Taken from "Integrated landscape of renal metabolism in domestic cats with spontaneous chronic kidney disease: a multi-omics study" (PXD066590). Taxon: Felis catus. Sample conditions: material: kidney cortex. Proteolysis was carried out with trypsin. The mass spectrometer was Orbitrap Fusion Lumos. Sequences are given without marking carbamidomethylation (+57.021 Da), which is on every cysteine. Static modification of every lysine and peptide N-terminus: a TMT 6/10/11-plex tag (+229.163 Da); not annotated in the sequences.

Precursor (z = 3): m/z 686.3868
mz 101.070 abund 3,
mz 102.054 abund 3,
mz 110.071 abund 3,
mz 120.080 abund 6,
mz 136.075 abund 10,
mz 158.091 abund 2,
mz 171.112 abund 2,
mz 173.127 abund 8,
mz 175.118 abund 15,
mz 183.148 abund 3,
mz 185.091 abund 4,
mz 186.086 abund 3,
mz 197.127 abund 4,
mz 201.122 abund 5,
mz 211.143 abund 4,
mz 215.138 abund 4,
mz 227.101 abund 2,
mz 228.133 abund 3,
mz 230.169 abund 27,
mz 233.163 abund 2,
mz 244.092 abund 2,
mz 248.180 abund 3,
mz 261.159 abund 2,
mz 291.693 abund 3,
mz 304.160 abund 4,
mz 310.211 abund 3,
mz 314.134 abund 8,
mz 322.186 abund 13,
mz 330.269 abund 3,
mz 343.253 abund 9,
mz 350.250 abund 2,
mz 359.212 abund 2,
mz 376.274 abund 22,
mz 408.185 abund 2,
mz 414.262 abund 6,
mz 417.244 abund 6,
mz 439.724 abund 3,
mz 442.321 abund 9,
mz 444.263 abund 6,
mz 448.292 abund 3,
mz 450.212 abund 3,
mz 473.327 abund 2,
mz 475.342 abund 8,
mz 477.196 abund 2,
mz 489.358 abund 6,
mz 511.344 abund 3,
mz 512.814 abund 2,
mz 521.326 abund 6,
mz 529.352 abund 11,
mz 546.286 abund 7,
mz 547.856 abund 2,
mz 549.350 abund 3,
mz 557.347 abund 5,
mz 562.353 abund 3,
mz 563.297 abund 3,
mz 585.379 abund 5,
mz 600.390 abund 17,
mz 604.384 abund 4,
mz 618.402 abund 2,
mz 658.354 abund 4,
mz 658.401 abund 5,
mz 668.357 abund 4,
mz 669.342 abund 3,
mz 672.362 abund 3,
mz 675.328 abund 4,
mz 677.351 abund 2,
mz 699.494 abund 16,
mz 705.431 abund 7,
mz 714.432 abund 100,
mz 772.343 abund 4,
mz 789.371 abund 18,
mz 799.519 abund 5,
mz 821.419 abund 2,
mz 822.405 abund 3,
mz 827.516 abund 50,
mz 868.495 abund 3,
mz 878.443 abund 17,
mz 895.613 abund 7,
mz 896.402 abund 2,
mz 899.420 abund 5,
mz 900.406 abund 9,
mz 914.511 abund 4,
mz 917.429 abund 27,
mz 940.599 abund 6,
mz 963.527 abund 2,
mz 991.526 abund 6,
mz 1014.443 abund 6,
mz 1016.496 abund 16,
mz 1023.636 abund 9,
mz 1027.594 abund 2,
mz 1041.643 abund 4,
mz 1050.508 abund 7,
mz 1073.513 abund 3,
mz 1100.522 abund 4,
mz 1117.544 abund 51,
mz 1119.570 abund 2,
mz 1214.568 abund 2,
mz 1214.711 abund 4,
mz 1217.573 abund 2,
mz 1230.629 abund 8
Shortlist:
* LVSANLITVQNEELER [0.99]
Formula: C86[13C]4H154N23[15N]O30 | Calculated monoisotopic mass: 2056.1367 Da | Matched intensity: 62% | Bonds covered: 15 of 15 | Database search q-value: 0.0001 | Source protein: Arsenite methyltransferase (AS3MT, A0ABI7W0I4) | Location: 230-245 | Observed mass: 2056.139 Da | Order not fixed by the main ion series: none
Explained peaks:
b5 714.432
y9 1117.544
b6 827.516
whole tag 230.169
y7 917.429
y6 789.371
b4 600.390
y8 1016.496
y1 175.118
b3 529.352
b2 442.321
b1 343.253
y7-NH3 900.406
b8-H2O 1023.636
y10 1230.629
TV-CO internal 173.127
y4 546.286
y3 417.244
b7 940.599
a6 799.519
y7-H2O 899.420
TV internal 201.122
IT-H2O internal 197.127
y6-NH3 772.343
b8 1041.643
IT internal 215.138
y9-NH3 1100.522
y5 675.328
y2 304.160
y11++ 672.362
NL internal 228.133
y7-H2O++ 450.212
Q immonium 101.070
b3-H2O 511.344
AN internal 186.086
E immonium 102.054
NE internal 244.092
y1-NH3 158.091